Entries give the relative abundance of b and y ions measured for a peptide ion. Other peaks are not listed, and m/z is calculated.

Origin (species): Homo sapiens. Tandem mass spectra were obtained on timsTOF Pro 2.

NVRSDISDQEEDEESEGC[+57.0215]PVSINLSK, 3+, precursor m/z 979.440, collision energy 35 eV
347.229(449) y3
461.272(801) y4
572.279(359) b5
574.356(592) y5
637.286(849) b11^2
645.822(759) y12^2
661.388(682) y6
694.800(526) b12^2
760.456(329) y7
772.395(485) b7
823.842(772) b14^2
857.509(903) y8
887.422(413) b8
931.880(909) b16^2
960.391(856) b17^2
1017.540(520) y9
1040.406(999) b18^2
1074.561(550) y10
1126.479(796) y20^2
1138.466(670) b20^2
1181.982(508) b21^2
1203.604(132) y11
1238.524(885) b22^2
1284.051(736) y23^2
1290.636(174) y12
1295.546(502) b23^2
1352.088(479) b24^2
1395.604(610) b25^2
1419.678(317) y13
1663.748(155) y15

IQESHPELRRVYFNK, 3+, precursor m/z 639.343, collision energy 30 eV
371.193(421) b3
595.283(393) b5
661.372(483) y10^2
729.902(421) y11^2
773.418(682) y12^2
837.939(999) y13^2
901.968(473) y14^2

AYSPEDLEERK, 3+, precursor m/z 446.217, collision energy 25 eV
322.140(674) b3
508.256(999) y8^2
551.772(159) y9^2
561.299(772) y4
595.770(885) b10^2
674.383(553) y5
776.346(568) b7
789.410(568) y6
918.453(825) y7
1015.505(348) y8

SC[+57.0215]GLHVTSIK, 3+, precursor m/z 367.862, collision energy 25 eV
305.091(555) b3
342.706(873) y6^2
347.229(873) y3
378.179(801) b7^2
399.248(472) y7^2
418.175(241) b4
427.758(582) y8^2
448.277(999) y4
507.774(620) y9^2
547.345(659) y5
555.234(384) b5
654.303(230) b6
684.404(565) y6
755.350(664) b7
797.488(357) y7
842.383(313) b8
854.509(599) y8

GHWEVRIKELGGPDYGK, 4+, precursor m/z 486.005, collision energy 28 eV
290.142(879) y5^2
318.653(779) y6^2
367.198(839) y3
381.167(506) b3
482.225(893) y4
503.783(480) b8^2
579.277(166) y5
624.846(67) b10^2
636.299(406) y6
653.357(646) b11^2
681.867(573) b12^2
693.320(593) y7
716.401(999) y13^2
780.923(526) y14^2
787.907(699) b14^2
806.404(233) y8
935.447(833) y9
1006.558(300) b8
1305.706(160) b11

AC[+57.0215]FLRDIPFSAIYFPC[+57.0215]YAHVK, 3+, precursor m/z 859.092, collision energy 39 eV
382.181(681) b6^2
438.723(385) b7^2
487.250(234) b8^2
511.250(675) y8^2
560.784(999) b9^2
592.781(329) y9^2
604.300(681) b10^2
617.341(167) y5
639.819(619) b11^2
649.324(340) y10^2
696.361(742) b12^2
763.356(441) b6
777.371(921) y6
777.892(463) b13^2
850.419(748) y14^2
874.424(977) y7
876.440(553) b7
899.953(458) b15^2
1021.492(558) y8
1120.561(748) b9
1172.601(480) y19^2
1184.556(491) y9
1207.593(123) b10
1278.630(329) b11
1297.640(145) y10
1368.677(553) y11
1391.714(251) b12
1554.777(396) b13

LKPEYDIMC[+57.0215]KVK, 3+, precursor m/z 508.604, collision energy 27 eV
246.181(171) y2
374.276(289) y3
447.233(258) y7^2
534.307(285) y4
641.812(999) y10^2
665.347(212) y5
705.860(223) y11^2
746.372(150) b6
778.431(79) y6
859.456(92) b7
893.458(121) y7
1056.522(164) y8
1185.564(150) y9
1282.617(75) y10

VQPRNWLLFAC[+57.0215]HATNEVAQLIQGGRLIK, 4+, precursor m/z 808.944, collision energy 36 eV
228.134(734) b2
386.245(564) y7^2
442.787(502) y8^2
447.751(451) b7^2
499.329(852) y9^2
504.293(576) b8^2
577.827(243) b9^2
586.404(361) y5
613.346(948) b10^2
643.425(988) y6
693.361(536) b11^2
761.890(576) b12^2
771.484(553) y7
797.409(418) b13^2
820.478(739) y15^2
855.997(384) y16^2
884.568(999) y8
894.494(429) b7
904.954(333) b15^2
924.526(390) y17^2
969.476(655) b16^2
997.652(435) y9
1004.541(485) y18^2
1007.578(372) b8
1019.010(372) b17^2
1040.060(519) y19^2
1054.528(497) b18^2
1113.594(621) y20^2
1118.558(576) b19^2
1125.710(525) y10
1154.647(327) b9
1175.100(683) b20^2
1196.747(147) y11
1231.642(463) b21^2
1295.671(293) b22^2

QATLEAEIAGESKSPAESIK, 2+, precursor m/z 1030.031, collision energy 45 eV
301.151(999) b3
614.314(463) b6
644.361(597) y6
927.478(583) b9
1132.584(215) y11
1200.574(208) b12
1203.622(476) y12